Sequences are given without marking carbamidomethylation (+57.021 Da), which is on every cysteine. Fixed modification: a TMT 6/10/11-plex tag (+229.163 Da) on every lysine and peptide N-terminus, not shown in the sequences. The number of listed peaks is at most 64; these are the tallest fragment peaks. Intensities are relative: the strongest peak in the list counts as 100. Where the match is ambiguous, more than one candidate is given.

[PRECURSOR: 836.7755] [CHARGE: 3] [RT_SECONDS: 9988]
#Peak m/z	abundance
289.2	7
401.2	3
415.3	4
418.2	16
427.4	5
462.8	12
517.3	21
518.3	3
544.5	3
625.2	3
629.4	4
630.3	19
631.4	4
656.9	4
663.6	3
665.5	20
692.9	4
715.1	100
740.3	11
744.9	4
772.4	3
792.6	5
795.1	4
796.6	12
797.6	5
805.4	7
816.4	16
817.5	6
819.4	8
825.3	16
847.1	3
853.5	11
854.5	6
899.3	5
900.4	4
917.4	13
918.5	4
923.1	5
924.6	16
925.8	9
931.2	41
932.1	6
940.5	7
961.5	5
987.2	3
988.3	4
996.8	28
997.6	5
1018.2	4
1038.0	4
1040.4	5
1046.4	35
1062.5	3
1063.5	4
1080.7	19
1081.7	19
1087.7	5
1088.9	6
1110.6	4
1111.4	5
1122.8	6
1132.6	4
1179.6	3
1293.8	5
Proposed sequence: GQPLDIAYQNVYTWLVENR
How sure: 99%
Lower-ranked matches: n/a
PTMs: only the fixed ones; Formula: C112[13C]4H175N28[15N]O33; Theoretical neutral mass: 2507.3012 Da; Mass error: +1.4 ppm; Bond coverage: 13 of 18; Source protein: CDK5 regulatory subunit-associated protein 3 (PAPYR_170, A0ABQ8UWW2); Location: 23-41; Order not fixed by the main ion series: G1-Q2, P3-I6, N18-R19
Annotation: 289.2 is y2, 418.2 is y3, 517.3 is y4, 630.3 is y5, 816.4 is y6, 917.4 is y7, 1080.7 is y8, 1179.6 is y9, 1293.8 is y10, 415.3 is b2, 853.5 is b6, 924.6 is b7, 462.8 is b7++, 1087.7 is b8, 665.5 is b10++, 715.1 is b11++, 796.6 is b12++, 847.1 is b13++, 996.8 is b15++, 1046.4 is b16++, 1110.6 is b17++, 401.2 is y3-NH3, 1062.5 is y8-H2O, 1063.5 is y8-NH3, 931.2 is b14-H2O++, 518.3 is y4 isotope, 631.4 is y5 isotope, 817.5 is y6 isotope, 854.5 is b6 isotope, 918.5 is y7 isotope, 925.8 is b7 isotope

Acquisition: In terms of species, the sample is from Paratrimastix pyriformis. Sample details: material: cells; tmt channels: differential centrifugation subcellular fractions (LOPIT). Peptides were produced with trypsin as the protease. MS2 spectra: CID, acquired on Orbitrap Fusion. Fragment m/z values are accurate only to about 0.5.